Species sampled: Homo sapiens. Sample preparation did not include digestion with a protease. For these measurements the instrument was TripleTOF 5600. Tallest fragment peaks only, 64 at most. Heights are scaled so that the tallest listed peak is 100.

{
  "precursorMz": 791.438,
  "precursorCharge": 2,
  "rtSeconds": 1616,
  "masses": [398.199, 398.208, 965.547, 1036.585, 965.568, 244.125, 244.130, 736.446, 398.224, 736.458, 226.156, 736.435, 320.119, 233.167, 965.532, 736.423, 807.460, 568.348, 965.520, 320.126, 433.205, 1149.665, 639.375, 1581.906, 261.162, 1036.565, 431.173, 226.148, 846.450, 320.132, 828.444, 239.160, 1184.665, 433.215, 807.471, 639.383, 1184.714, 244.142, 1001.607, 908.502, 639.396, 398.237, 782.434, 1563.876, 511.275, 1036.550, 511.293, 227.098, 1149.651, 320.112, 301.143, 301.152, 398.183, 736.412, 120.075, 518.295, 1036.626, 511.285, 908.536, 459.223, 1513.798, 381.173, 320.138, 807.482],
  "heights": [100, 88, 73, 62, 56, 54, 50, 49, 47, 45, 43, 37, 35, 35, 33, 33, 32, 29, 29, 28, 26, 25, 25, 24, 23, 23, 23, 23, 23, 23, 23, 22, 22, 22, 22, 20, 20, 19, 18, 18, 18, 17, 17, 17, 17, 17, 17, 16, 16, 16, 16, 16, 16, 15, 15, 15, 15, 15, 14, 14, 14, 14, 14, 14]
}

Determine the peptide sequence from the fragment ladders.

With a charge of 2+, the precursor at m/z 791.438 amounts to 1580.861 Da as a neutral molecule.

Series: y; read from: C-terminus; start: water plus a proton (19.018):
y2 244.130: +225.112 = a gap that could be P + Q
y3 301.152: +57.022 = G
y4 398.199: +97.047 = P
y5 511.285: +113.086 = L/I
y6 639.383: +128.098 = K
y7 736.435: +97.052 = P
y8 807.471: +71.036 = A
y9 908.536: +101.065 = T
y10 965.547: +57.011 = G
y11 1036.585: +71.038 = A
y12 1149.665: +113.080 = L/I
Remainder from the last y ion to MH+: 432.20 = a gap of unknown composition

b series, N-terminal residue first, counted from a proton (1.007):
b2 261.162: +260.155 = a gap that could be F + L/I
b4 433.205: +172.043 = a gap that could be D + G
b 846.450: +413.245 = a gap of unknown composition
b 1184.665: +338.215 = a gap of unknown composition

From these steps alone: <260.155><172.043>LAGTAPKLPG<225.112>. Any L could be I.

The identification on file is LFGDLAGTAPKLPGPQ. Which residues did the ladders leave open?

260.155: LF, 260.152 by calculation
172.043: GD, 172.048 by calculation
225.112: PQ, 225.111 by calculation
The whole peptide comes to 1580.856 Da, against 1580.861 measured.

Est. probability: 99%
Fragment matches: {"y2 +PQ": 244.130, "y3 +G": 301.152, "y4 +P": 398.199, "y5 +L": 511.285, "y6 +K": 639.383, "y7 +P": 736.435, "y8 +A": 807.471, "y9 +T": 908.536, "y10 +G": 965.547, "y11 +A": 1036.585, "y12 +L": 1149.665, "b2 +LF": 261.162, "b4 +GD": 433.205, "b9": 846.450, "b12 +PKL": 1184.665, "y4-NH3": 381.173, "a2": 233.167, "prec-H2O^2": 782.434, "FGD internal": 320.126}